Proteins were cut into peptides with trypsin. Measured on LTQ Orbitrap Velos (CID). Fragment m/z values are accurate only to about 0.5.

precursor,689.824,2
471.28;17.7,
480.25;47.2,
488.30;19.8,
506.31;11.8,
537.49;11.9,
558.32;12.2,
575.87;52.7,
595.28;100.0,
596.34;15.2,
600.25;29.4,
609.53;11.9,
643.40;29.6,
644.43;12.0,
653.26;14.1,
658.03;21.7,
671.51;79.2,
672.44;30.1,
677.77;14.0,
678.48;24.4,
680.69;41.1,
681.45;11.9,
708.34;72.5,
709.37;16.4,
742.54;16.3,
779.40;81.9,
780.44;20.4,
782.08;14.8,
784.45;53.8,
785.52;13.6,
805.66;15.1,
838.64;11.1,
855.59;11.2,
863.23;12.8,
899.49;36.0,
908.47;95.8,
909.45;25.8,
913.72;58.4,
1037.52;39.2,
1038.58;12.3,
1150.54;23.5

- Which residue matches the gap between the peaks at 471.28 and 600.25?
  That is a gap of 128.97, so it matches glutamate (E) (residue mass 129.04).

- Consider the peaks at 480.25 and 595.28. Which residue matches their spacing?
  The gap is 115.03, which matches aspartate (D), residue mass 115.03.

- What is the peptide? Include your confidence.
  LDLEEALDGM(ox)EK - 0.99

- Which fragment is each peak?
  595.28 is y5, 908.47 is y8, 779.40 is y7, 671.51 is b6, 708.34 is y6, 784.45 is b7, 575.87 is y10++, 480.25 is y4, 680.69 is parent-H2O++, 1037.52 is y9, 899.49 is b8, 672.44 is b6 isotope, 643.40 is a6, 600.25 is b5, 909.45 is y8 isotope, 1150.54 is y10, 780.44 is y7 isotope, 471.28 is b4, 709.37 is y6 isotope, 596.34 is y5 isotope, 653.26 is b6-H2O, 785.52 is b7 isotope, 1038.58 is y9 isotope

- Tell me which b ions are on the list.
  b4, b5, b6, b7 and b8.

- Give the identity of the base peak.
  The signal at m/z 595.28 is annotated y5: the last 5 residues (DGMEK), charge 1+.

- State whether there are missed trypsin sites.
  None.

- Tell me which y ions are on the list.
  y4, y5, y6, y7, y8, y9 and y10.